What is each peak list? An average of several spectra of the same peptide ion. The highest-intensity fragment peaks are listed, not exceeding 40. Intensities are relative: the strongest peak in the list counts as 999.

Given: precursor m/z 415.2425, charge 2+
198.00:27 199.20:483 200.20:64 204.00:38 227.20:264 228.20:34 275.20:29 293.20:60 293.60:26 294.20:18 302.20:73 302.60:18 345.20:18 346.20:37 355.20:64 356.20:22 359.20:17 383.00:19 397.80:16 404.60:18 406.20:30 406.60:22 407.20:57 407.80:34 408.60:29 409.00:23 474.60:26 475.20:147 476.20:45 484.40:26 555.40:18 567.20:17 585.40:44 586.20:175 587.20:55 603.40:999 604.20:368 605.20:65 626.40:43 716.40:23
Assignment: LIQEAAGK, 99%
Modifications: none; Chemical formula: C36H64N10O12; Theoretical neutral mass: 828.4705 Da; Explained intensity: 72%
Annotation:
198.00 27 n/a
199.20 483 a2
200.20 64 n/a
204.00 38 y2
227.20 264 b2
228.20 34 n/a
275.20 29 y3
293.20 60 n/a
293.60 26 n/a
294.20 18 n/a
302.20 73 y6^2
302.60 18 n/a
345.20 18 n/a
346.20 37 y4
355.20 64 b3
356.20 22 b3+i
359.20 17 n/a
383.00 19 n/a
397.80 16 n/a
404.60 18 n/a
406.20 30 precursor-H2O^2
406.60 22 n/a
407.20 57 n/a
407.80 34 n/a
408.60 29 n/a
409.00 23 n/a
474.60 26 n/a
475.20 147 y5
476.20 45 y5+i
484.40 26 b4
555.40 18 n/a
567.20 17 n/a
585.40 44 y6-H2O
586.20 175 y6-NH3
587.20 55 y6-NH3+i
603.40 999 y6
604.20 368 n/a
605.20 65 n/a
626.40 43 b6
716.40 23 y7

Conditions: The biological material was derived from Danio rerio. These are CID spectra. Fragment m/z values are accurate only to about 0.5.